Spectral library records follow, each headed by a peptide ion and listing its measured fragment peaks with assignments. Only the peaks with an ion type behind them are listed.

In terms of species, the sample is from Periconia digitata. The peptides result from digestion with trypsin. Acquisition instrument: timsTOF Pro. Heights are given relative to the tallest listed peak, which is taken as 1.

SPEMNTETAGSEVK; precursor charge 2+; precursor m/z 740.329
314.131,0.011 (b3)
445.170,0.018 (b4)
519.270,0.010 (y5)
559.214,0.017 (b5)
691.359,0.031 (y7)
731.315,0.016 (precursor-H2O++)
731.823,0.029 (precursor-NH3++)
820.402,0.044 (y8)
921.451,0.028 (y9)
1035.485,0.025 (y10)
1392.614,0.061 (y13)
1479.650,1.000 (precursor)
Conf.: 99%